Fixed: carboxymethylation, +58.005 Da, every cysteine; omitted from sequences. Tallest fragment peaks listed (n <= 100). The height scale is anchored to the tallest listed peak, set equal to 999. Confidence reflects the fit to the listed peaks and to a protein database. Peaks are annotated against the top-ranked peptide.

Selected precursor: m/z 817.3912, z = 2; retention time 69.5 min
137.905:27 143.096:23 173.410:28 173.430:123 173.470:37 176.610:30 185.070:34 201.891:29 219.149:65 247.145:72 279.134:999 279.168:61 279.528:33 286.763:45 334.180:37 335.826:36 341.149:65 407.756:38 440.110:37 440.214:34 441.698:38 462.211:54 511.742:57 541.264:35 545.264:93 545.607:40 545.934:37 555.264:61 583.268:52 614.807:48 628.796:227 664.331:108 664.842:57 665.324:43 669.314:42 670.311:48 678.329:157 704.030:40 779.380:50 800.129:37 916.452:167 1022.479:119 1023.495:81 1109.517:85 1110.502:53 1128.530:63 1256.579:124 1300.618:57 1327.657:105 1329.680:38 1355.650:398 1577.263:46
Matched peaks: y2 = 279.134, y12 = 1300.618, b2 = 247.145, b3 = 334.180, b8 = 779.380, b9 = 916.452, b11 = 1128.530, b12 = 1256.579, b12++ = 628.796, b13 = 1355.650, b13++ = 678.329, b11-H2O = 1110.502, b13-H2O++ = 669.314, a2 = 219.149, a13 = 1327.657, PDQ internal = 341.149, PDQV internal = 440.214
Sequence: VFSPGPHGHPDQVPY, 99%
Mods: none; Chemical formula: C76H104N20O21; Precursor mass error: -0.4 ppm; Bonds covered: 7 of 14; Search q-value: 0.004; Neutral mass: 1632.768 Da; Order taken from the database: V1-F2, P4-G8, P10-D11, P14-Y15

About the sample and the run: The origin of the sample is Mus musculus. The study characterises large non-lytic cellular fragments, termed motile vesicles (MoVes), released by migrating cancer cells, and asks whether they carry genomic DNA and distinct proteins. Vesicle proteins isolated from the conditioned medium of mouse 4T1 breast cancer cells were profiled by LC-MS/MS. Only one run is deposited here, so no comparisons are supported. Enzymatic digestion was performed using trypsin. Tandem mass spectra were obtained on Orbitrap Fusion.